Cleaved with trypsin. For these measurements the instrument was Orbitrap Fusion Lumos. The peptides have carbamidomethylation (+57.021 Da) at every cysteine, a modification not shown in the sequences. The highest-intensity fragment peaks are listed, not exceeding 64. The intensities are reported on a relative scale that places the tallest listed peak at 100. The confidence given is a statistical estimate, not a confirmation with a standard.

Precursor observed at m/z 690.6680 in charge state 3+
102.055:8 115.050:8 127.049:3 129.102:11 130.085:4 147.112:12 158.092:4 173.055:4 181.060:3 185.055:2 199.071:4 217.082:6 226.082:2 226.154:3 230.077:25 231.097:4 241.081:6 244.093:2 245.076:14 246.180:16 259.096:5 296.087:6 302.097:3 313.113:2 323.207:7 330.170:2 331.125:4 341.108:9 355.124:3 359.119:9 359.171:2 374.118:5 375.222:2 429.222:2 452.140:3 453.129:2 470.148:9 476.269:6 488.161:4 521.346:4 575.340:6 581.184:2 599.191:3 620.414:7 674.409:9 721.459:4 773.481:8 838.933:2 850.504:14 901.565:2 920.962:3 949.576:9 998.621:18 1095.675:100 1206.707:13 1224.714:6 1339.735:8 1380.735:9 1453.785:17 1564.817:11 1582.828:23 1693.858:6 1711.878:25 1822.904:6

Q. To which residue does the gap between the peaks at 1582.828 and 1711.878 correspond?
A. The two peaks differ by 129.050; this matches glutamate (E), residue mass 129.043.

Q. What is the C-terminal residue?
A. Lysine, K.

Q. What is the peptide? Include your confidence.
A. GGDEEENDEPPKVVVTEVK - 0.99

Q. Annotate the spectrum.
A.
imm(E)	102.055
b2	115.050
y1-H2O	129.102
y1-NH3	130.085
y1	147.112
GD internal	173.055
DE-CO internal	217.082
EN-H2O internal	226.082
PK internal	226.154
b3	230.077
TE internal	231.097
EN internal	244.093
DE internal	245.076
y2	246.180
GDE internal	302.097
PPK internal	323.207
a4	331.125
b4-H2O	341.108
b4	359.119
DEE internal	374.118
y3	375.222
b5-H2O	470.148
y4	476.269
b5	488.161
PPKVV internal	521.346
y5	575.340
b6-H2O	599.191
PPKVVV internal	620.414
y6	674.409
y7	773.481
y8	901.565
y16(2+)	920.962
y9	998.621
y10	1095.675
y11-H2O	1206.707
y11	1224.714
y12	1339.735
y13	1453.785
y14-H2O	1564.817
y14	1582.828
y15-H2O	1693.858
y15	1711.878
y16-H2O	1822.904

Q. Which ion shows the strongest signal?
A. Identity of m/z 1095.675: y10 - the last 10 residues (PPKVVVTEVK), charge 1+.